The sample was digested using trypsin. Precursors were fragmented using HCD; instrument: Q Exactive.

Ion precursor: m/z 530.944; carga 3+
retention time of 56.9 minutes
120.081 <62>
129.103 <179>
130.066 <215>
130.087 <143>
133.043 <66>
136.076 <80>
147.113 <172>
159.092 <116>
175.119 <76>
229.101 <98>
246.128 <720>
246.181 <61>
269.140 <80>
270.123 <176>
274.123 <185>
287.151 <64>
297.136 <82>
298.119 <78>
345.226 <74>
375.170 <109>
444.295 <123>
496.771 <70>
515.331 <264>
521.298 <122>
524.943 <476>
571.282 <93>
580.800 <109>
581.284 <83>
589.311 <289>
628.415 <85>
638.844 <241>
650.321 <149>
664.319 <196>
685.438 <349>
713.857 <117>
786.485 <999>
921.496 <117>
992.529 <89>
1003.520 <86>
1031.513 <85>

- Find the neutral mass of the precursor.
  The calculation (m/z − 1.00728) × 3 returns 1589.810 Da.

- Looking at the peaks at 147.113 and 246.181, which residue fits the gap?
  It works out to 99.068, which fits valine (V) (residue mass 99.068).

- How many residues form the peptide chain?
  13 residues in total.

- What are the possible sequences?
  QWVNAAGERFWVK (0.99)

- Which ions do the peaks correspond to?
  imm F 120.081
y(1)-H2O 129.103
y(1)-NH3 130.087
y(1) 147.113
imm W 159.092
y(2) 246.181
a(2) 287.151
b(2)-H2O 297.136
b(2)-NH3 298.119
y(8)²⁺ 496.771
parent-H2O³⁺ 524.943
b(10)-H2O²⁺ 571.282
y(10)-NH3²⁺ 580.800
b(5)-H2O 581.284
y(10)²⁺ 589.311
y(11)²⁺ 638.844
b(11)-H2O²⁺ 664.319
b(12)-H2O²⁺ 713.857
y(7) 921.496
y(8) 992.529

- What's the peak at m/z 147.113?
  m/z 147.113 is labelled y(1), which refers to the last residue (K), charge 1+.